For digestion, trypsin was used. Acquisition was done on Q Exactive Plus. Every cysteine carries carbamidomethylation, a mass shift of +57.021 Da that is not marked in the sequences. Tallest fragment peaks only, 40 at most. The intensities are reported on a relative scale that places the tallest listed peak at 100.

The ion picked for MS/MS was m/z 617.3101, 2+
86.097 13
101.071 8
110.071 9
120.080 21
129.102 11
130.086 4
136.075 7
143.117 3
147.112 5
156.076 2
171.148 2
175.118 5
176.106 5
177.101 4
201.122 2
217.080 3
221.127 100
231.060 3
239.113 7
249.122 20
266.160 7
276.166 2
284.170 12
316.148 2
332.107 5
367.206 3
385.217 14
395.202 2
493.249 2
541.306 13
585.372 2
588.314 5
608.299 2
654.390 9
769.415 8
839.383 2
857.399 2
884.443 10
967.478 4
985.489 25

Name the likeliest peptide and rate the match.
TFTDDLGVTHK (confident, 99%)

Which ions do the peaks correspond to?
y1+	147.112
y2+	284.170
y3+	385.217
y5+	541.306
y6+	654.390
y7+	769.415
y8+	884.443
y9+	985.489
y9++	493.249
b2+	249.122
y1-H2O+	129.102
y1-NH3+	130.086
y2-H2O+	266.160
y3-H2O+	367.206
y9-H2O+	967.478
a2+	221.127
prec-H2O++	608.299
internal-VT	201.122
internal-TD	217.080
internal-DD	231.060
internal-TH	239.113
internal-TDD	332.107
internal-GVTH	395.202
L/I immonium	86.097
H immonium	110.071
F immonium	120.080

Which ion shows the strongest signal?
The ion observed at m/z 221.127 is a2+. It represents the first 2 residues (TF), charge 1+, minus CO.

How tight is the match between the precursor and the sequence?
The calculated value is m/z 617.3091, and the resulting error is +1.6 ppm.

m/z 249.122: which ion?
The ion b2+ gives the peak at m/z 249.122; it corresponds to the first 2 residues (TF), charge 1+.